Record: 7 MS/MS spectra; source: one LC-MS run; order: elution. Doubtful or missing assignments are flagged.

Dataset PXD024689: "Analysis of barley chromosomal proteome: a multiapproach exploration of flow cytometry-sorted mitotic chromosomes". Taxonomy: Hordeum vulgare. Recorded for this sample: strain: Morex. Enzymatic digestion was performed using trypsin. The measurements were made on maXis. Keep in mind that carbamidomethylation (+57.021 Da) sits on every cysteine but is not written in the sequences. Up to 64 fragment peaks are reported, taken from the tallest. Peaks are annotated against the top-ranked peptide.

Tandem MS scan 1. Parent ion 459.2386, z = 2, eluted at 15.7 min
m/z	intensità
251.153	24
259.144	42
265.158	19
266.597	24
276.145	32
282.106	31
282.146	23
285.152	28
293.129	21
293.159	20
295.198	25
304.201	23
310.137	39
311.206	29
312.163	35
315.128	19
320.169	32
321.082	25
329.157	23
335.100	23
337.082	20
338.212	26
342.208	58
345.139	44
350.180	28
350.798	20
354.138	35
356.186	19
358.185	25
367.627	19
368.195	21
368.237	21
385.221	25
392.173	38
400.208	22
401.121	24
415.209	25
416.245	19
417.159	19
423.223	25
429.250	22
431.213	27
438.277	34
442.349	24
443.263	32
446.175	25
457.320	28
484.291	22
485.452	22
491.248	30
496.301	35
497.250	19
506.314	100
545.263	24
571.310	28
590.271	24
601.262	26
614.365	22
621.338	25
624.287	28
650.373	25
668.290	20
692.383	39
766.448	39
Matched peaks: no assignments
Putative IDs: unknown

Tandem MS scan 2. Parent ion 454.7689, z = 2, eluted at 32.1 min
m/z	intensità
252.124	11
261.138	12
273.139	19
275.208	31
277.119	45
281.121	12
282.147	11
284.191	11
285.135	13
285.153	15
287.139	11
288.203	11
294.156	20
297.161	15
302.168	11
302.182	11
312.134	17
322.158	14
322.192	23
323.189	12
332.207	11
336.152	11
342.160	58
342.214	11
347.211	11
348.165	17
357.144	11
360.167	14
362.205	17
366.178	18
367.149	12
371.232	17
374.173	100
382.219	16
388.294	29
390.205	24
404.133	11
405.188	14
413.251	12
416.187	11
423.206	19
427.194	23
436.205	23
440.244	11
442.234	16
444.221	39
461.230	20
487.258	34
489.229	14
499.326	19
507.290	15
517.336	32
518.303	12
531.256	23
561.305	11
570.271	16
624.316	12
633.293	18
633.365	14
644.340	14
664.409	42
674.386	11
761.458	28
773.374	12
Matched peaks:
| m/z | ion |
|---|---|
| 275.208 | y2 |
| 388.294 | y3 |
| 517.336 | y4 |
| 664.409 | y5 |
| 761.458 | y6 |
| 499.326 | y4-H2O |
Putative IDs:
1. FPFELKK 0.90

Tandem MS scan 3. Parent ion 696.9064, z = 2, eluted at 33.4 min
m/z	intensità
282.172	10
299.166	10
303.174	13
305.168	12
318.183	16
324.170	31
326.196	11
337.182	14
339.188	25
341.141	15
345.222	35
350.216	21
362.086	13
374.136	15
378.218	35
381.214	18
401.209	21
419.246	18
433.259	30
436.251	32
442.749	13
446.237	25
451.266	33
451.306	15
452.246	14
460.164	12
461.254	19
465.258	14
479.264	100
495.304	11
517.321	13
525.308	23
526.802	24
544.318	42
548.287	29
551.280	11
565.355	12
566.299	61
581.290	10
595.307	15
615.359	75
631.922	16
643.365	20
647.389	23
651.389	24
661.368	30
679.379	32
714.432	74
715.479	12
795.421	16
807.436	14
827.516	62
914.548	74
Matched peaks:
| m/z | ion |
|---|---|
| 345.222 | y3 |
| 544.318 | y5 |
| 615.359 | y6 |
| 714.432 | y7 |
| 827.516 | y8 |
| 914.548 | y9 |
| 479.264 | b4 |
| 566.299 | b5 |
| 679.379 | b6 |
| 461.254 | b4-H2O |
| 548.287 | b5-H2O |
| 661.368 | b6-H2O |
| 451.266 | a4 |
| 651.389 | a6 |
| 324.170 | internal VHS |
Putative IDs:
1. EIVHSIVAQAVAR 0.99

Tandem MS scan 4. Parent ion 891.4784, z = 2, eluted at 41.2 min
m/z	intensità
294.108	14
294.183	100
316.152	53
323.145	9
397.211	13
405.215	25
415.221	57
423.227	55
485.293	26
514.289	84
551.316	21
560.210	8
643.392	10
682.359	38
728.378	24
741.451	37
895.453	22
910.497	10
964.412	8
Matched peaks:
| m/z | ion |
|---|---|
| 294.183 | y2 |
| 423.227 | y3 |
| 551.316 | y4 |
| 682.359 | y5 |
| 316.152 | b3 |
| 415.221 | b4 |
| 514.289 | b5 |
| 741.451 | b7 |
| 405.215 | y3-H2O |
| 397.211 | b4-H2O |
Putative IDs:
1. SVEVVKVTEEMKEFK 0.99

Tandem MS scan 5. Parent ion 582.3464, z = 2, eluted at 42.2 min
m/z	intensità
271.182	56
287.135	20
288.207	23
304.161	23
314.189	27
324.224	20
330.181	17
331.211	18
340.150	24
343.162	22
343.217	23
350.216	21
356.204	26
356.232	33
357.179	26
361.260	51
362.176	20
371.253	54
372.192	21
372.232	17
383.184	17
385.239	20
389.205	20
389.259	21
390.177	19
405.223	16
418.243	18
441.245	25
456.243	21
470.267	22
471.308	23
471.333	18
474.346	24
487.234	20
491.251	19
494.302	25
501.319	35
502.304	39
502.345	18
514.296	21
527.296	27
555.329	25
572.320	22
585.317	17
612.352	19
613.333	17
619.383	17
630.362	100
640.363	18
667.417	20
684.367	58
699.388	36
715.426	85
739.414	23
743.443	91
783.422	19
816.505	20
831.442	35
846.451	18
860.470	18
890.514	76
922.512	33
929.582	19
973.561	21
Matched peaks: no assignments
Putative IDs: none found

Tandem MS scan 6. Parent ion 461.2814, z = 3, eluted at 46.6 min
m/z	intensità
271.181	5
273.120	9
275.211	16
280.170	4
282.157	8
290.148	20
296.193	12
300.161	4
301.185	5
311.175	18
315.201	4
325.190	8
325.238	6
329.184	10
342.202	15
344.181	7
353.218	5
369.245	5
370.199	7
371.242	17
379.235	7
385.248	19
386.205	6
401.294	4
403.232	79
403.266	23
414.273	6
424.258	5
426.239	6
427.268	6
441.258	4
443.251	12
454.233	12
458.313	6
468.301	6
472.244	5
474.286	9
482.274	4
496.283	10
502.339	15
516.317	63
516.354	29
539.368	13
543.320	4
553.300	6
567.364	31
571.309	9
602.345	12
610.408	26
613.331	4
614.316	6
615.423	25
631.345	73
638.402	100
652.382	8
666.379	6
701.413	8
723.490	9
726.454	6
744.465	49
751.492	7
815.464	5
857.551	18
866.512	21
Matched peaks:
| m/z | ion |
|---|---|
| 290.148 | y2 |
| 403.232 | y3 |
| 516.317 | y4 |
| 631.345 | y5 |
| 815.464 | y7 |
| 371.242 | b3 |
| 567.364 | b5 |
| 638.402 | b6 |
| 751.492 | b7 |
| 866.512 | b8 |
| 273.120 | y2-NH3 |
| 386.205 | y3-NH3 |
| 613.331 | y5-H2O |
| 614.316 | y5-NH3 |
| 539.368 | a5 |
| 610.408 | a6 |
| 723.490 | a7 |
| 342.202 | internal LDL |
| 496.283 | internal PVALD |
Putative IDs:
1. TLRPVALDLIDR 0.99

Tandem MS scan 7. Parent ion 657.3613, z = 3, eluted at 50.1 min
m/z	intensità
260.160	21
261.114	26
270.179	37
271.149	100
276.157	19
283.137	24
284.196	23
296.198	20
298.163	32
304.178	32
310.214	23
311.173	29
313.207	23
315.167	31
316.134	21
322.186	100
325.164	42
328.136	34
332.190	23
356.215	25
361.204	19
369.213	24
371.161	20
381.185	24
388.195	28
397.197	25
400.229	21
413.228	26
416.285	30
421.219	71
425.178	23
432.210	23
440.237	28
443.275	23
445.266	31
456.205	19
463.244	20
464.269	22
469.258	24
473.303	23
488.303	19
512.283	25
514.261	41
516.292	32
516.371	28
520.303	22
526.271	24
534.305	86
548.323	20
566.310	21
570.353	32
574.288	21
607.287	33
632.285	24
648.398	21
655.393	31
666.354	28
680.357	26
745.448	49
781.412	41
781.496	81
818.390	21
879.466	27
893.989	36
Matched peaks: no assignments
Putative IDs: not identified